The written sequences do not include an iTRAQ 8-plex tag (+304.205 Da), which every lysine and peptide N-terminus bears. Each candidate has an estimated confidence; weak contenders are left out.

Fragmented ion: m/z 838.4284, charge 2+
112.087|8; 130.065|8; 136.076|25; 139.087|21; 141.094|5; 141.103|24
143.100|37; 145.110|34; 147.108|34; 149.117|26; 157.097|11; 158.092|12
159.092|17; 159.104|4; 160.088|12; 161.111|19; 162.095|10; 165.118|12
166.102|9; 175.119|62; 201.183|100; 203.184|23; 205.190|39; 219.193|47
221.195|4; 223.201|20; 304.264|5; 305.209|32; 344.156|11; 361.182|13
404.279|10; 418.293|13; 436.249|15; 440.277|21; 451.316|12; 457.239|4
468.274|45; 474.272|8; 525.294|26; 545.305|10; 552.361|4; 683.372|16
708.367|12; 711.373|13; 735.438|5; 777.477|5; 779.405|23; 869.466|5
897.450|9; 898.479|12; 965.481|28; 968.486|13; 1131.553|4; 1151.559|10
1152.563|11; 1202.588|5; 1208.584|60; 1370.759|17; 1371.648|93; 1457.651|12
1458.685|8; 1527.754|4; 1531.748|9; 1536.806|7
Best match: YGWWAYALGER
Certainty: firm
Mods: only the fixed ones | Molecular formula: C74[13C]7H110N19[15N]O19 | Monoisotopic mass: 1674.8461 Da | Error: -2.3 ppm | Share of listed intensity explained: 40% | Protein: NADH dehydrogenase [ubiquinone] 1 alpha subcomplex subunit 10, mitochondrial (A0A3Q1EU96)
Peak annotations:
- R-NH3 immonium, 112.09
- Y immonium, 136.08
- y1-NH3, 158.09
- W immonium, 159.09
- y1, 175.12
- whole tag, 305.21
- y3-NH3, 344.16
- y3, 361.18
- a1, 440.28
- y4-NH3, 457.24
- b1, 468.27
- y4, 474.27
- b2, 525.29
- y5, 545.31
- a3, 683.37
- y6, 708.37
- b3, 711.37
- y7, 779.41
- b4, 897.45
- y8, 965.48
- b5, 968.49
- b6, 1131.55
- y9, 1151.56
- y9 13C, 1152.56
- b7, 1202.59
- y10, 1208.58

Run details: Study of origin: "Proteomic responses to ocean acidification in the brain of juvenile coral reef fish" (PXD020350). Organism: Acanthochromis polyacanthus. Recorded for this sample: material: whole brain; time: juvenile, 5 weeks old; extract: protein, tryptic peptides, SCX fractionated; mixed channels: control and elevated CO2 (short-term, long-term, inter-generational) for sensitive and tolerant parental phenotypes. Protease for the digest: trypsin. Instrument: Q Exactive HF.